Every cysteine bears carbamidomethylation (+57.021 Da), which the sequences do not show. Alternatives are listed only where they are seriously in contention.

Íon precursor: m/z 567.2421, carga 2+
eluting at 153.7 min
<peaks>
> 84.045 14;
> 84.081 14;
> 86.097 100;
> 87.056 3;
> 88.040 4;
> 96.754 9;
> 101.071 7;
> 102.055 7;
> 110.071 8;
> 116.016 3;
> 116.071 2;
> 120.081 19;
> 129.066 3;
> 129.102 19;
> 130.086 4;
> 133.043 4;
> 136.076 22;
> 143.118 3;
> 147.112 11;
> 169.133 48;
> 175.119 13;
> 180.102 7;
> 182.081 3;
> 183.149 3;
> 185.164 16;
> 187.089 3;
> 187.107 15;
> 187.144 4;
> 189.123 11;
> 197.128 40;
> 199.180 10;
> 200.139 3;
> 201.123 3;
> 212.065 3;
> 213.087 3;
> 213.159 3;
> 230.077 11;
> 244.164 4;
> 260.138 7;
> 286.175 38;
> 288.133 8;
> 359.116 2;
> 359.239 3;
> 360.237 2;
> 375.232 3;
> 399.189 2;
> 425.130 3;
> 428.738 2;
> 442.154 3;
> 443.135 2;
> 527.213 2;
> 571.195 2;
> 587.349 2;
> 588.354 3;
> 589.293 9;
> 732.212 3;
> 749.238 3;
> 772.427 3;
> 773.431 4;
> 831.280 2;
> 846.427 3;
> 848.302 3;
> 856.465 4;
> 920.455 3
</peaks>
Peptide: DNETECVPVA (very strong, 99%)
Elemental formula: C45H72N12O20S | Calculated monoisotopic mass: 1132.4707 Da | Backbone bonds with an ion: 5 of 9 | From protein: Dihydropteridine reductase (TRIADDRAFT_28401, B3S318) | Location: 223-232 | Residues the ladder does not order: D1-N2, T4-C6, V9-A10
Assignments:
E-H2O immonium 84.045
N immonium 87.056
a1 88.040
E immonium 102.055
C(cam) immonium 133.043
y2 189.123
b2-H2O 212.065
b2 230.077
y3 286.175
b3 359.116
b4-H2O 442.154
b4-NH3 443.135
b5-H2O 571.195
b6-NH3 732.212
b6 749.238
b7-NH3 831.280
b7 848.302

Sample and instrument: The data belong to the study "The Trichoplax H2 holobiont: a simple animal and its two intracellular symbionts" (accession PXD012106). In terms of species, the sample is from Trichoplax sp. H2. Protease for the digest: trypsin. Fragmentation by HCD; spectra measured on Q Exactive.